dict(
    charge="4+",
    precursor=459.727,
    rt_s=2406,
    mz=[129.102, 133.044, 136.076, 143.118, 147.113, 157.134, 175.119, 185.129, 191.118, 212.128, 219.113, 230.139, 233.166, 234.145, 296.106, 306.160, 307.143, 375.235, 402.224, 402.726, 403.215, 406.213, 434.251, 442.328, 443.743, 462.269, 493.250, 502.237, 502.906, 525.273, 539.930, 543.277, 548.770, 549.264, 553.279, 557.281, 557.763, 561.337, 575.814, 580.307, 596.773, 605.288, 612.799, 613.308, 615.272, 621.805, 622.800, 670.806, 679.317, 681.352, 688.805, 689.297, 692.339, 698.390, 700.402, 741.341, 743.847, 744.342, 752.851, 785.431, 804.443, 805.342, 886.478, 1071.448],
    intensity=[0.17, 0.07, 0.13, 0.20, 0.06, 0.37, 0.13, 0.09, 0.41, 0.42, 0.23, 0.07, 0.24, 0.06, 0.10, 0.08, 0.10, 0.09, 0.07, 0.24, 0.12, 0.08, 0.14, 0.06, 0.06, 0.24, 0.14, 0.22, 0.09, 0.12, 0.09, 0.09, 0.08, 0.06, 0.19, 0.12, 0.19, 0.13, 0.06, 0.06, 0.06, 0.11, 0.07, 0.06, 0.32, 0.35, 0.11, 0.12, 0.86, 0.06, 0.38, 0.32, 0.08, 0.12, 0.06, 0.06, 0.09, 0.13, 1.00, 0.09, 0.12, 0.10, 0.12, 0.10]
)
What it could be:
* FALFDEQHREEMRK | 99%
Elemental formula: C80H122N24O24S | Matched intensity: 41% | Protein's organism: Homo sapiens | Measured neutral mass: 1834.879 Da | Stretches of unproven order: F1-A2, H8-R9, M12-R13
What each peak is: y1-H2O 129.102, y1 147.113, a2 191.118, b2 219.113, y3 434.251, y7++ 493.250, y11+++ 502.237, y12+++ 539.930, y8-NH3++ 548.770, y8++ 557.281, y9-H2O++ 612.799, y9++ 621.805, y10-NH3++ 670.806, y10++ 679.317, y5 692.339, y11-H2O++ 743.847, y11-NH3++ 744.342, y11++ 752.851

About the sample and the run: The sample was sourced from Homo sapiens. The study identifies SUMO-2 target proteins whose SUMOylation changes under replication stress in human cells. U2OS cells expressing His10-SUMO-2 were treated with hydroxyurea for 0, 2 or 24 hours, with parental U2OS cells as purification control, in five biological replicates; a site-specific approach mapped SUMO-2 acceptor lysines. Sample details: strain: U2OS; treatment: hydroxyurea; time: 24 h; extract: His10-SUMO-2 conjugate purification (denaturing). Proteolytic enzyme: trypsin. Tandem mass spectra were obtained by HCD.